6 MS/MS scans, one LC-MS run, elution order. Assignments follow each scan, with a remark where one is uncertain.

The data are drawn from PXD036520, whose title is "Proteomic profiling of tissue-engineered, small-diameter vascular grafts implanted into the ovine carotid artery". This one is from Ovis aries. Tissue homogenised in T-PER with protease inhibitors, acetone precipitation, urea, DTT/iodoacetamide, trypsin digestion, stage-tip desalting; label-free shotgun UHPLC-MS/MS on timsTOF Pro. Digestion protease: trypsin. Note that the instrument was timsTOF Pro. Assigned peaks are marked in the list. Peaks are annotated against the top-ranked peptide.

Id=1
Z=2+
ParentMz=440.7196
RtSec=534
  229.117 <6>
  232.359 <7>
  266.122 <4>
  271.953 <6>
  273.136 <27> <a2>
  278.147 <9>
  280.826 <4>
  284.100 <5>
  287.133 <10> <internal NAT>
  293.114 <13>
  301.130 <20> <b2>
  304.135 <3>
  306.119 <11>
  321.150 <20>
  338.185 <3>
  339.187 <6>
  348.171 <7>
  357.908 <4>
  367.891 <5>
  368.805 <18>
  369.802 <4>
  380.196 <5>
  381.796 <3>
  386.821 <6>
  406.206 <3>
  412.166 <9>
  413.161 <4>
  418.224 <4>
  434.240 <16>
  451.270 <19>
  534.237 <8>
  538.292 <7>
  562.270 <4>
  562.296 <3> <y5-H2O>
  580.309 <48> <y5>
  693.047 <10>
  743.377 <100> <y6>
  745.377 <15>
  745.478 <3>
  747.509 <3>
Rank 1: HYNATFK
Posterior probability: 60%
Close rivals: other [40%]

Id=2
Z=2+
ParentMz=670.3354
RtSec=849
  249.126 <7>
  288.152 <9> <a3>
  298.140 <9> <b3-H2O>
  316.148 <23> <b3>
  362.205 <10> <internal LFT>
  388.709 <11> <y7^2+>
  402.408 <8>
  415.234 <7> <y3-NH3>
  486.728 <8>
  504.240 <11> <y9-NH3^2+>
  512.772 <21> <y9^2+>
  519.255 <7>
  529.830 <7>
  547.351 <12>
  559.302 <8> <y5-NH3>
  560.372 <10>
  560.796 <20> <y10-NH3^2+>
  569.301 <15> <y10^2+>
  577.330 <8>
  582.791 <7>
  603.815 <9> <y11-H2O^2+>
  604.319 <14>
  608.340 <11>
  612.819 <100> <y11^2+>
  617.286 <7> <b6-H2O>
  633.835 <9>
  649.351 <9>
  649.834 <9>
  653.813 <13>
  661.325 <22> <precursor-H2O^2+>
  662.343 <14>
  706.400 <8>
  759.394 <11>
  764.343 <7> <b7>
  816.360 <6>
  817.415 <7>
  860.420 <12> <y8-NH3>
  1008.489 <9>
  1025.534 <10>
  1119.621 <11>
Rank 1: DSLFTAESGTRR
Posterior probability: 90%
Precursor error: +2.6 ppm

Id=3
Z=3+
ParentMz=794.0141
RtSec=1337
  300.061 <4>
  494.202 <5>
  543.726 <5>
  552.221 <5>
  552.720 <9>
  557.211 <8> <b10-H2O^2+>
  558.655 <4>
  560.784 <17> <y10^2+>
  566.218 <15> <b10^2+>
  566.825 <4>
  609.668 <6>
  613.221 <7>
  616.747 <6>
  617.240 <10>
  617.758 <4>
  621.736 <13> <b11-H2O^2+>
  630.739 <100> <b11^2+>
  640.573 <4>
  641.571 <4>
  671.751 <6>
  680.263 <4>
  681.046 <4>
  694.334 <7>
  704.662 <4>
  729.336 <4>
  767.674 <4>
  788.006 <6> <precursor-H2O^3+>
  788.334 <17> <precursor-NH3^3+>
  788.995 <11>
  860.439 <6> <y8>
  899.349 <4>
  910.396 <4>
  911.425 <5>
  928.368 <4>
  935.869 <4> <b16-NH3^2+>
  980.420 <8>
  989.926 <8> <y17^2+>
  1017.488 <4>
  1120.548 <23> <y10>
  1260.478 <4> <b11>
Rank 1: GTDKC(cam)AC(cam)SNHEPYFGYAGAFK
Posterior probability: 60%
Close rivals: other [40%]

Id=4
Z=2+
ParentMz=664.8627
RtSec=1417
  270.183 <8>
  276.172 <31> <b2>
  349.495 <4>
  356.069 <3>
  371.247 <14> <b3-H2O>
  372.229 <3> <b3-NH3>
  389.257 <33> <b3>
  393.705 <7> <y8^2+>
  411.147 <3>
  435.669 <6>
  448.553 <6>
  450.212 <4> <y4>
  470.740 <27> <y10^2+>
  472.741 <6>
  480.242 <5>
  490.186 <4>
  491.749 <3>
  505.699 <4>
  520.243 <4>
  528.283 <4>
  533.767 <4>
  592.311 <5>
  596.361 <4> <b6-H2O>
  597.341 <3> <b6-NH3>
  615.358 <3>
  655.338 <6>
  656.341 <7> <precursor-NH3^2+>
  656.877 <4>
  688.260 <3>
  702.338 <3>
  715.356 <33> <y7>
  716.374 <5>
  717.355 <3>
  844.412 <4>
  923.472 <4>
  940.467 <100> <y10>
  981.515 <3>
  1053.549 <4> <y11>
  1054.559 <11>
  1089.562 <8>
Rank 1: FKIPGAPPASMGR
Posterior probability: 90%
Precursor error: +2.8 ppm

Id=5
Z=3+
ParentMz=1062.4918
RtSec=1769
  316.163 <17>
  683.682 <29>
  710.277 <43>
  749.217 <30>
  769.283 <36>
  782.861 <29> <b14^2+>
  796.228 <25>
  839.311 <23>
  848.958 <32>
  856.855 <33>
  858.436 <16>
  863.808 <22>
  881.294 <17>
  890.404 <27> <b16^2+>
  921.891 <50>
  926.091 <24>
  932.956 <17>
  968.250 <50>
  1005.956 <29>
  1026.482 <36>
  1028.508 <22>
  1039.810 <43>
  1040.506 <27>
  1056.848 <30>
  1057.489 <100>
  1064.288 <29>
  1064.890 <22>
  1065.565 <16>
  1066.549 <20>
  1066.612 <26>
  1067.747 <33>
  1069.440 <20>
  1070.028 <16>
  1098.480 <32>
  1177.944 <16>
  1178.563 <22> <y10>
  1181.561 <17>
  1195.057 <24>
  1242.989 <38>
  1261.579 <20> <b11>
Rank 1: ARQPESEDKYGTTTSQLDADGSYFLYSR
Posterior probability: 60%
Close rivals: other [40%]

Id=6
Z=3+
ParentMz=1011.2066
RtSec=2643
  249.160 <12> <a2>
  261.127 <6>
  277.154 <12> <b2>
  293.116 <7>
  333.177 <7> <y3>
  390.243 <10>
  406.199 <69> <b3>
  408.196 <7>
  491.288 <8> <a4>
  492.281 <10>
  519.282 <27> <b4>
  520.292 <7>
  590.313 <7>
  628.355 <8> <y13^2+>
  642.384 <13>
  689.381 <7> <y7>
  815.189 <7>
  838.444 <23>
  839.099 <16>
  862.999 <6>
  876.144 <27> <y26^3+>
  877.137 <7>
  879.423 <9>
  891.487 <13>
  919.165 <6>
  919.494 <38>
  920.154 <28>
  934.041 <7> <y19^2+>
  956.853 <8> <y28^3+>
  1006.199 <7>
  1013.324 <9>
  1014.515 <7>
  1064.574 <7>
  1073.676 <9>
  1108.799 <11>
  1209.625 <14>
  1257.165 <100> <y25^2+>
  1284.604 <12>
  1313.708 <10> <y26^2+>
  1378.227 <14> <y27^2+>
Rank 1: YIELPFGSEEALKEAVANKGPVSVGIDAK
Posterior probability: 90%
Precursor error: +2.2 ppm